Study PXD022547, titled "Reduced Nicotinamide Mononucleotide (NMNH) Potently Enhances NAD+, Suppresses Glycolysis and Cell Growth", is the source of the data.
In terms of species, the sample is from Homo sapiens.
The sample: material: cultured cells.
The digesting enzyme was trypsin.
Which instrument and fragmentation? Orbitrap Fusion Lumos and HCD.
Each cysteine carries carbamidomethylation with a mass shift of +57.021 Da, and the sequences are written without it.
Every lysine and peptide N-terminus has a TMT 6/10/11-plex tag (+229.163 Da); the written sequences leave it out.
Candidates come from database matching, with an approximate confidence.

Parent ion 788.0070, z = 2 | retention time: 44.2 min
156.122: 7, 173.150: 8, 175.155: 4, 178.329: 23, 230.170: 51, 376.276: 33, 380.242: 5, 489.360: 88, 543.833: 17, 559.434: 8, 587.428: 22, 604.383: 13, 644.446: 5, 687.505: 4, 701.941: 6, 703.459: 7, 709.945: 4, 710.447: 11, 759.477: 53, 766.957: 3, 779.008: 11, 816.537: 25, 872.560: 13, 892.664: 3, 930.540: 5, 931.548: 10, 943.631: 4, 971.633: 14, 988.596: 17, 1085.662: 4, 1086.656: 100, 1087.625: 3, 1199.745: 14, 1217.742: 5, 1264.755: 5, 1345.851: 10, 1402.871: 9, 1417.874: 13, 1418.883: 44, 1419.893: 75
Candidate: KGDIVDIK - confident, 99%
Mods: only the fixed ones
Calculated mass: 1574.0012 Da
Mass error: -1.1 ppm
Intensity explained: 66%
Backbone bonds with an ion: 7 of 7
Source protein: Large ribosomal subunit protein eL21 (RPL21, P46778)
Residues the ladder does not order: none
Peak labels: 230.170 [tag ion] | 376.276 [y1] | 489.360 [y2] | 543.833 [b6^2] | 559.434 [a1] | 587.428 [b1] | 604.383 [y3] | 644.446 [b2] | 703.459 [y4] | 759.477 [b3] | 779.008 [precursor-H2O^2] | 816.537 [y5] | 872.560 [b4] | 943.631 [a5] | 971.633 [b5] | 988.596 [y7] | 1086.656 [b6] | 1199.745 [b7]